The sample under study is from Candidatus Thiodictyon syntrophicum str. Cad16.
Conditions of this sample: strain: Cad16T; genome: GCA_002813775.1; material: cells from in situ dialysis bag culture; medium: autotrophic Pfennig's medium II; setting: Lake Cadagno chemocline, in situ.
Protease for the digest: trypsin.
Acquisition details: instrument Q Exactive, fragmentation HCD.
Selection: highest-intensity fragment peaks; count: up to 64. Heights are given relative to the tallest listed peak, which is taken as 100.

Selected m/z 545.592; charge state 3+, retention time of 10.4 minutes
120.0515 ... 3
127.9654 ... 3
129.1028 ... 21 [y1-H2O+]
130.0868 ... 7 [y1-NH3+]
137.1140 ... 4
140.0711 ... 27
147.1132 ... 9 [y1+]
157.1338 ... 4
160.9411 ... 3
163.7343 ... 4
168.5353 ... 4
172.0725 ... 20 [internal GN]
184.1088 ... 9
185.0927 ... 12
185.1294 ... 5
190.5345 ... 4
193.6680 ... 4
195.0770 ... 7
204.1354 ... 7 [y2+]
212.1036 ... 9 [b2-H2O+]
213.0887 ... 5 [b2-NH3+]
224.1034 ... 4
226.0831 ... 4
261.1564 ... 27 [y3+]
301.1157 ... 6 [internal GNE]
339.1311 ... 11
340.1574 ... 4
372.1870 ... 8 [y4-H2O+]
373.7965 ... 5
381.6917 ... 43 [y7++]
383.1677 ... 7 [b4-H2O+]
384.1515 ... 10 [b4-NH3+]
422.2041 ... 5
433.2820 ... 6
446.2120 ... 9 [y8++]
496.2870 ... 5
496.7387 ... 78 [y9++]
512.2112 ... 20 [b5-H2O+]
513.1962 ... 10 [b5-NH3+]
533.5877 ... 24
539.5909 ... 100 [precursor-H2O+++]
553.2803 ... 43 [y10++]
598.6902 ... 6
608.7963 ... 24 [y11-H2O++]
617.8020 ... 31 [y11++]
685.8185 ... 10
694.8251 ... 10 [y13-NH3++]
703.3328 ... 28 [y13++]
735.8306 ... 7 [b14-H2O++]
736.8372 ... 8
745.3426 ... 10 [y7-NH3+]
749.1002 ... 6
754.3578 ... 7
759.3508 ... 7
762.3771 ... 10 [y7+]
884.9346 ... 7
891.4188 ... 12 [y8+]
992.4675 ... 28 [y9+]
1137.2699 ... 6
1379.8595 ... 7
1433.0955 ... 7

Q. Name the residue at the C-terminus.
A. K, lysine.

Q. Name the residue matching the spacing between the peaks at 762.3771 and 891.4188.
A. The residue matching the gap of 129.0417 is glutamate (E), residue mass 129.0426.

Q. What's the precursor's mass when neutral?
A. 1633.754 Da, which is the difference m/z − 1.00728 multiplied by 3.

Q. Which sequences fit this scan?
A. QTGNELTESREEGGK
Probability: 99%

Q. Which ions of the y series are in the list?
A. y1, y2, y3, y7, y8, y9, y10, y11 and y13.